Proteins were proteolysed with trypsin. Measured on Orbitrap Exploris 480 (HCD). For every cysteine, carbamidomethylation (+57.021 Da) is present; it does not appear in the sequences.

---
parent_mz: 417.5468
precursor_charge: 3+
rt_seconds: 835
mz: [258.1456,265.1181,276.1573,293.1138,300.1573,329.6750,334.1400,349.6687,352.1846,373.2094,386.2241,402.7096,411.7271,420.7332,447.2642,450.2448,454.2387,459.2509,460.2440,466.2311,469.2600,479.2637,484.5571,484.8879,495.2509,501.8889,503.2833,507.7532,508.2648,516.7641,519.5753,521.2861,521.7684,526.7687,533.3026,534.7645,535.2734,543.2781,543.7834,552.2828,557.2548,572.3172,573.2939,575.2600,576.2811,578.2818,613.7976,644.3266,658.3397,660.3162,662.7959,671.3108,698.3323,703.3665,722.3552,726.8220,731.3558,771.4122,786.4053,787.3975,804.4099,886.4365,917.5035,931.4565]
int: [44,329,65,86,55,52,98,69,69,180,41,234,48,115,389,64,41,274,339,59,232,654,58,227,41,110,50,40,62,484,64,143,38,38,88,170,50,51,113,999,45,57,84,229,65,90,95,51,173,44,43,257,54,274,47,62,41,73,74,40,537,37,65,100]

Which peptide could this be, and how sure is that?
FADITKDSPEK, near certain

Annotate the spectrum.
y2-H2O (258.1456), y2 (276.1573), int(ADI) (300.1573), b3 (334.1400), y6 2+ (352.1846), y3 (373.2094), y7 2+ (402.7096), y8-H2O 2+ (450.2448), y8 2+ (459.2509), y4 (460.2440), y9-H2O 2+ (507.7532), y9 2+ (516.7641), y10-H2O 2+ (543.2781), y10 2+ (552.2828), y5-H2O (557.2548), y5 (575.2600), y6 (703.3665), y7-H2O (786.4053), y7 (804.4099), y8 (917.5035)